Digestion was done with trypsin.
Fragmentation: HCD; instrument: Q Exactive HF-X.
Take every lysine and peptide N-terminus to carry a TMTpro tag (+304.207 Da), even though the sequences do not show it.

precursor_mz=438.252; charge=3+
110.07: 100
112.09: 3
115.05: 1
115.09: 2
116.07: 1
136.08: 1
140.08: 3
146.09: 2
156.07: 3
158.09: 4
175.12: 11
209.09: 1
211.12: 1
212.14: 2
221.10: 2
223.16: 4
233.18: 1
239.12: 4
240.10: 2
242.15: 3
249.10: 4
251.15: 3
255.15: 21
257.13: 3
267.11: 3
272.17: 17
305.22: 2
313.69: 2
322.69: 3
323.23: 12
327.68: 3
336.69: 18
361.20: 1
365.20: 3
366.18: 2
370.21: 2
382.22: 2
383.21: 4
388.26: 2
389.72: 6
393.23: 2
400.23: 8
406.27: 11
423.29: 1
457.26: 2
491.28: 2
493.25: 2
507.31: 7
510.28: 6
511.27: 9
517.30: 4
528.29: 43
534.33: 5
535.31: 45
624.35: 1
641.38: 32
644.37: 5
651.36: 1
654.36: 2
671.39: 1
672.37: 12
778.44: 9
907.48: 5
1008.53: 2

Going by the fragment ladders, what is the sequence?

For the precursor at m/z 438.252 in charge state 3+, the neutral mass is 1311.734 Da.

y series, C-terminal end first, starting from the mass of water plus a proton (19.018):
y1 175.12: +156.10 = R
y2 272.17: +97.05 = P
y3 400.23: +128.06 = Q
y4 528.29: +128.06 = Q
y5 641.38: +113.09 = L/I
y6 778.44: +137.06 = H
y7 907.48: +129.04 = possibly E
Remaining mass between the last y ion and MH+: 405.26 = T with the terminal +304.21

The b ions, taken from the N-terminus, build up from a proton (1.007):
b1 406.27: +405.26 = T with the terminal +304.21
b2 535.31: +129.04 = possibly E
b3 672.37: +137.06 = H

Sequence with mass gaps: T{129.04}HLQQPR. Read L as L or I.

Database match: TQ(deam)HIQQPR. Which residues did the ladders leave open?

The gap of 129.04 is Q(deam), calculated 129.043.
Peptide mass: 1311.722 Da (calculated).

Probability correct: 99%
Fragment matches: {"imm(H)": 110.07, "imm(R-NH3)": 112.09, "y1-NH3+": 158.09, "y1+": 175.12, "int HI-CO": 223.16, "int Q(deam)H-CO": 239.12, "int IQ": 242.15, "int HI": 251.15, "y2-NH3+": 255.15, "int QQ": 257.13, "int Q(deam)H": 267.11, "y2+": 272.17, "tag ion": 305.22, "b3-H2O++": 327.68, "b3++": 336.69, "int IQQ": 370.21, "y3-H2O+": 382.22, "y3-NH3+": 383.21, "y6++": 389.72, "b4++": 393.23, "y3+": 400.23, "b1+": 406.27, "b5++": 457.26, "a2+": 507.31, "y4-H2O+": 510.28, "y4-NH3+": 511.27, "b2-H2O+": 517.30, "y4+": 528.29, "b2+": 535.31, "y5-NH3+": 624.35, "y5+": 641.38, "a3+": 644.37, "b3-H2O+": 654.36, "b3+": 672.37, "y6+": 778.44, "y7+": 907.48}